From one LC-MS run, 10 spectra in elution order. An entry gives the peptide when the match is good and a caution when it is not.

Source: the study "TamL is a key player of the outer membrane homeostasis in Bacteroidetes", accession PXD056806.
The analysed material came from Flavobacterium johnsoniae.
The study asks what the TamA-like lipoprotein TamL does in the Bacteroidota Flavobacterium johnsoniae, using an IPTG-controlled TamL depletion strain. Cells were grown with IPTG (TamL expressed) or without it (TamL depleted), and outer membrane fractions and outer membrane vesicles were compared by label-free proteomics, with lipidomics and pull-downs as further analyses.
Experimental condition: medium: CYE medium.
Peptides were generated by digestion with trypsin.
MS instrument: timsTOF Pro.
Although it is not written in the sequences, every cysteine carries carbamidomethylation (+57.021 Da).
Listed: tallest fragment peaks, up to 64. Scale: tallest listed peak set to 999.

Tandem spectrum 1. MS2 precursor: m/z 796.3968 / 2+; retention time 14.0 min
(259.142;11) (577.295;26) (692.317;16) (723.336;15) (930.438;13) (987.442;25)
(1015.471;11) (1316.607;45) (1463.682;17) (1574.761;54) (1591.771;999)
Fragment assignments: y6 577.295, y7 692.317, y9 930.438, y10 987.442, y13 1316.607, y14 1463.682, b9 1015.471, b14(2+) 723.336, b2-NH3 259.142, p 1591.771
Rank 1: KFSIEGHTDNTGSAK (prob. 90%)
Molecular formula: C67H106N20O25
Intensity explained: 96%
Protein: Thrombospondin type 3 repeat-containing protein (SAMN05444388_109118, A0A1M5S404)

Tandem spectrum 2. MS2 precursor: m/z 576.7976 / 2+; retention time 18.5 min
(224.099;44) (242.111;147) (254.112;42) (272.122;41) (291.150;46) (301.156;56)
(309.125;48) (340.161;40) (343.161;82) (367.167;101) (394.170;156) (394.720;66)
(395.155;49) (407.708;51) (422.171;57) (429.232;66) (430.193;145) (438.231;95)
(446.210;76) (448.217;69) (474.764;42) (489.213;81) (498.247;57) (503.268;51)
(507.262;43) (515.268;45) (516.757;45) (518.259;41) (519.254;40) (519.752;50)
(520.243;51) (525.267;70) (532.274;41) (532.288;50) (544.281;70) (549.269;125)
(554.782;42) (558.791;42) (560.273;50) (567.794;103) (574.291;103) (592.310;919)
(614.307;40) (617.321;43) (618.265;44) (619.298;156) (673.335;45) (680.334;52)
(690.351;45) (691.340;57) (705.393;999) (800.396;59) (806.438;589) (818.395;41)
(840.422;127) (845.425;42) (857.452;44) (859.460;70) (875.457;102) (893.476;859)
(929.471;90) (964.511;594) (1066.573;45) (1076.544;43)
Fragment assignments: y3 438.231, y5 592.310, y6 705.393, y7 806.438, y8 893.476, y9 964.511, y4-H2O 503.268, y5-H2O 574.291, y7-H2O(2+) 394.720, y8-H2O 875.457, b3-H2O 242.111, b5-H2O 430.193, b7-H2O 614.307, p-H2O(2+) 567.794
Rank 1: STASTIAT(-h2o)YQK (prob. 85%)
Molecular formula: C50H81N13O18
Intensity explained: 62%
Protein: TonB-dependent Receptor Plug Domain (SAMN05444388_10978, A0A1M5S0F2)

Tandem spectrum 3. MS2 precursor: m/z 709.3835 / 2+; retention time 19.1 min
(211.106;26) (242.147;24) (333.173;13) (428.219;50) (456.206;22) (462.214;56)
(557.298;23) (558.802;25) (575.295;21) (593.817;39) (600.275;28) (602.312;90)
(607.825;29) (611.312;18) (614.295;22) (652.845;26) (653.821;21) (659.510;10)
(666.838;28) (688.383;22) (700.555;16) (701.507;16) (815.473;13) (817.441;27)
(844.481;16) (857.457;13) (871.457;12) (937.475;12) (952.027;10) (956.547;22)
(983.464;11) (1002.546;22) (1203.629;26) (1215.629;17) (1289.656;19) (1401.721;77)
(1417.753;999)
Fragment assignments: y3 333.173, y4 462.214, y5 575.295, y6 688.383, y7 817.441, y9 1002.546, y10(2+) 558.802, y11 1203.629, y11(2+) 602.312, y12(2+) 652.845, b9 956.547, b11(2+) 607.825, y5-H2O 557.298, b5-NH3 456.206, p 1417.753
Rank 1: ITSNGKEIIEEGK (prob. 99%)
Molecular formula: C60H104N16O23
Intensity explained: 74%
Protein: Gas vesicle protein (SAMN05444388_10552, A0A1M5NN03)

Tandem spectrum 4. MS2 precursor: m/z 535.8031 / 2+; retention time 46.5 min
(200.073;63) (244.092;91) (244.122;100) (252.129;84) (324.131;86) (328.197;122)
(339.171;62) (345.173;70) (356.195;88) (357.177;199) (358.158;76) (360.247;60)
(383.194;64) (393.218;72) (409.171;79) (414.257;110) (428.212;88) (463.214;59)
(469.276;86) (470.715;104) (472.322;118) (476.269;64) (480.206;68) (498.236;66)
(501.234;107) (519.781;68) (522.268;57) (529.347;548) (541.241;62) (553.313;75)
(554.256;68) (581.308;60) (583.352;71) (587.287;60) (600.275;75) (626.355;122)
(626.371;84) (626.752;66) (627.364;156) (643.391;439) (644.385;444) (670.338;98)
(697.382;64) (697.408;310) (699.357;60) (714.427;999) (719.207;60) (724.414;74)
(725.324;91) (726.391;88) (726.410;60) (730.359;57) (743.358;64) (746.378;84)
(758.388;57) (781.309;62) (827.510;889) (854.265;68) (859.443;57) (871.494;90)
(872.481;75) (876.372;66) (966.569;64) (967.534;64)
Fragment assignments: y4 472.322, y5 529.347, y6 643.391, y7 714.427, y8 827.510, y8(2+) 414.257, b2 244.092, b3 357.177, b4 428.212, y6-NH3 626.355, y7-NH3 697.408, b3-H2O 339.171, internal-IANG 356.195
Rank 1: NEIANGLLAR (prob. 99%)
Molecular formula: C45H79N15O15
Intensity explained: 49%

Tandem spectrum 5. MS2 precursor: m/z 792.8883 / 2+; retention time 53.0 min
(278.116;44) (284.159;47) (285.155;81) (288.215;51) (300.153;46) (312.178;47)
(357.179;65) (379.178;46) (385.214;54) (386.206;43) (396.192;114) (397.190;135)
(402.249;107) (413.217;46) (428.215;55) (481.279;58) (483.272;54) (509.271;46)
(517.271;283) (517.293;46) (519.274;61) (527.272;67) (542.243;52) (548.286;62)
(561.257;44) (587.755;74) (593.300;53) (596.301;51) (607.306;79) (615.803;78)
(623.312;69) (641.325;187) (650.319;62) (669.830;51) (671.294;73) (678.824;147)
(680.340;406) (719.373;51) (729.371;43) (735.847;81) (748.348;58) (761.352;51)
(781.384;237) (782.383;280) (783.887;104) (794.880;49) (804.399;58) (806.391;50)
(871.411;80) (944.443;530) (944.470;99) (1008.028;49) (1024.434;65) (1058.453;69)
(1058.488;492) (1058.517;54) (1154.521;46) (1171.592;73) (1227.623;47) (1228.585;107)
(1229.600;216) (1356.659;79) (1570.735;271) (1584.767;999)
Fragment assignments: y3 402.249, y4 517.271, y5 680.340, y6 781.384, y7 944.443, y8 1058.488, y9 1171.592, y10 1228.585, y11(2+) 650.319, y12 1356.659, y12(2+) 678.824, b4 357.179, b6 527.272, b7 641.325, b8 804.399, y3-NH3 385.214, y12-H2O(2+) 669.830, y13-H2O(2+) 719.373, b5-H2O 396.192, b6-H2O 509.271, b7-H2O 623.312, p-H2O(2+) 783.887, p 1584.767, internal-NY 278.116, internal-GLN 285.155
Rank 1: EVGAGLNYTYN(deam)NLR (prob. 90%) / EVGAGLNYTYNN(deam)LR (prob. 5%)
Localization is not certain.
Molecular formula: C69H105N19O24
Intensity explained: 61%

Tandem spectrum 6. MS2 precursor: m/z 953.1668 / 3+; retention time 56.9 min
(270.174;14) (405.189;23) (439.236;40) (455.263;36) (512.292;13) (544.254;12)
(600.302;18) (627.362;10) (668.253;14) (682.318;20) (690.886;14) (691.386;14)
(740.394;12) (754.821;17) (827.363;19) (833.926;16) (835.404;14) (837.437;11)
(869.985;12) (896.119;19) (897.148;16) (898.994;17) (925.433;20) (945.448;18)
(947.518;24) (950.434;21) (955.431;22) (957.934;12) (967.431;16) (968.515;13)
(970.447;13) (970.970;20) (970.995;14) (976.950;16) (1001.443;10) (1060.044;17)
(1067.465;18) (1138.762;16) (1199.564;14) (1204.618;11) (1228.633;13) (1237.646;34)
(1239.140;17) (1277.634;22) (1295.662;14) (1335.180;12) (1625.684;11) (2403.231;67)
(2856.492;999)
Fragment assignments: y8(2+) 439.236, y13(2+) 682.318, b5 455.263, b6 512.292, b8 740.394, b14(2+) 690.886, y18-H2O(2+) 970.995, y24-NH3(2+) 1228.633, y26-NH3(2+) 1335.180, p 2856.492, b14(2+)+i 691.386
Rank 1: VAVNAGIDASRLNVIANGEDTSVNKNSK at M+1 (prob. 40%) / VAVNAGIDASRLNVIAN(deam)GEDTSVNKNSK (prob. 15%)
A deamidated peptide is hard to tell from a heavier isotope of the unmodified one.

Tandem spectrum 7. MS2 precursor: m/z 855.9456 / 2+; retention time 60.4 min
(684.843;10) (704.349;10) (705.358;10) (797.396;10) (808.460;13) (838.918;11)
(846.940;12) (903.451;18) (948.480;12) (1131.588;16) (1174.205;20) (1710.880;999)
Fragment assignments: y9 903.451, y13(2+) 684.843, b9-H2O 948.480, p-H2O(2+) 846.940, p 1710.880
Rank 1: LQTTHNLSAQGNLGEK (prob. 60%)

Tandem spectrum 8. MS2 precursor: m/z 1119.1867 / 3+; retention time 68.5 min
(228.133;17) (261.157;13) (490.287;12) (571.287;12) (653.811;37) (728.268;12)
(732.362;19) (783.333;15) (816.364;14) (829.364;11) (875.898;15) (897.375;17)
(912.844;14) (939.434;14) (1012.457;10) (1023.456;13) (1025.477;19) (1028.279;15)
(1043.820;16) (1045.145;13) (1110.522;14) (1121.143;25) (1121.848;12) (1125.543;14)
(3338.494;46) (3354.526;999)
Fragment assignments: y3 261.157, y5 571.287, y13(2+) 653.811, b2 228.133, b6 732.362, b13(2+) 816.364, b15(2+) 939.434, b17(2+) 1025.477
Rank 1: LNYVNQN(deam)YKDYSQFVGDPAAGNPNNFYGGK (prob. 30%) / LNYVNQNYKDYSQ(deam)FVGDPAAGNPNNFYGGK (prob. 15%)
Localization is not certain.

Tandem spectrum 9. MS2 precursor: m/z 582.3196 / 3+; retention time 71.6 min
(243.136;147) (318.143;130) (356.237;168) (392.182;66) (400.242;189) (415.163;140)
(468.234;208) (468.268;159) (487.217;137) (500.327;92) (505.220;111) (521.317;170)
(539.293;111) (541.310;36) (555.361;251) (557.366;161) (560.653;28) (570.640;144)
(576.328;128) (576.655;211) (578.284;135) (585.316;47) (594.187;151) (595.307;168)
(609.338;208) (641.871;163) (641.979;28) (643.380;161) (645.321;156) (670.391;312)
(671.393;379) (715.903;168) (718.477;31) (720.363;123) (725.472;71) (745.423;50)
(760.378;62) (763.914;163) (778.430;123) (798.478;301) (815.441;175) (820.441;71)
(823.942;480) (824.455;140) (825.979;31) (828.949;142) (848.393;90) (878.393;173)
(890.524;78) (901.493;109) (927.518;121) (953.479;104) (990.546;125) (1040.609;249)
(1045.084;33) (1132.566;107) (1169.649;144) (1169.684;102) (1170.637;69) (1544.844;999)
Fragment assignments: y5 555.361, y6 670.391, y7 798.478, y8 927.518, y9 1040.609, y10 1169.649, y11(2+) 641.871, y13 1544.844, y13-H2O(2+) 763.914, p-H2O(3+) 576.328, p-NH3(3+) 576.655
Rank 1: VTDFIELEKN(deam)GIIPR (prob. 90%)
Molecular formula: C79H129N19O25
Intensity explained: 33%
Protein: Outer membrane protein TolC (SAMN05444388_102476, A0A1M5JCZ8)

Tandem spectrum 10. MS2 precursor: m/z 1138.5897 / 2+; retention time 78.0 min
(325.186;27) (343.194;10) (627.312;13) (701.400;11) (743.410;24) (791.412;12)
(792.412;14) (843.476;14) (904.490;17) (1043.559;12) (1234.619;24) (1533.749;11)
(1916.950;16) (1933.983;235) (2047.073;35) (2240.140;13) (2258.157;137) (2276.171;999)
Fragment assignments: y7 791.412, y8 904.490, y12 1234.619, y15 1533.749, y19 1933.983, y20 2047.073, b3 343.194, b7 743.410, y19-NH3 1916.950, b3-H2O 325.186, b6-NH3 627.312, p 2276.171
Rank 1: QTIPGFVVEASGGEIGNNLFAR (prob. 90%)
Molecular formula: C101H158N28O32
Intensity explained: 88%